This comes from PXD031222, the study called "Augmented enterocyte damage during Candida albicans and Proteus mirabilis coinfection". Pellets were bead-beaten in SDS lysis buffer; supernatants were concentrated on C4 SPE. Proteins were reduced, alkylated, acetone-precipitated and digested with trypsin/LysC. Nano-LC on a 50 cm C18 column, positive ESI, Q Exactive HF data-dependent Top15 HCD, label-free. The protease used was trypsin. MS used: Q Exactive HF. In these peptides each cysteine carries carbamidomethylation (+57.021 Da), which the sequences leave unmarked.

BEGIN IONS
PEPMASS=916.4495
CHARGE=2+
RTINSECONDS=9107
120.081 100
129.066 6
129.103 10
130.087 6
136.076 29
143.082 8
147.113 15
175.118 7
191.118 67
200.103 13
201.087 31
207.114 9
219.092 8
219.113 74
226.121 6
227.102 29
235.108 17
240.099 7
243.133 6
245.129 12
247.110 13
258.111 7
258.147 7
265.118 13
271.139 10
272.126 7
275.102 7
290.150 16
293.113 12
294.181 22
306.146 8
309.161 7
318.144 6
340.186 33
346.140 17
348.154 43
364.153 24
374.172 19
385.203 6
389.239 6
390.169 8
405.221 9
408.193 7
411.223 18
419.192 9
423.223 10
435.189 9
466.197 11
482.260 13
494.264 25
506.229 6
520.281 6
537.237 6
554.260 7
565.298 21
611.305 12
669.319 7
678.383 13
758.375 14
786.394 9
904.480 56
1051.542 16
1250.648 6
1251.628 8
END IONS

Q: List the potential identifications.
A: FAEYAAQFPELAAEFK
Match probability: 0.99

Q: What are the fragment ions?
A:
147.11,y1 +K
294.18,y2 +F
423.22,y3 +E
494.26,y4 +A
565.30,y5 +A
678.38,y6 +L
904.48,y8 +PE
1051.54,y9 +F
1250.65,y11 +AQ
219.11,b2 +FA
348.15,b3 +E
129.10,y1-H2O
130.09,y1-NH3
191.12,a2
143.08,int. AA
200.10,int. AQ
201.09,int. AE
207.11,int. YA-CO
227.10,int. PE
235.11,int. YA
243.13,int. EL
245.13,int. FP
265.12,int. EY-CO
271.14,int. AAQ
272.13,int. AAE
275.10,int. EY-H2O
293.11,int. EY
306.15,int. YAA
340.19,int. PEL
346.14,int. AEY-H2O
364.15,int. AEY
374.17,int. FPE
411.22,int. PELA
419.19,int. AAEF
435.19,int. AEYA
482.26,int. PELAA
611.31,int. PELAAE
120.08,imm. F
136.08,imm. Y

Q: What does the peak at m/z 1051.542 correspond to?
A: m/z 1051.542 is due to y9, that is, the last 9 residues (FPELAAEFK), charge 1+.

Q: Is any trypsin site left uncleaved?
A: None were missed.

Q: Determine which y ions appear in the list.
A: y1, y2, y3, y4, y5, y6, y8, y9 and y11.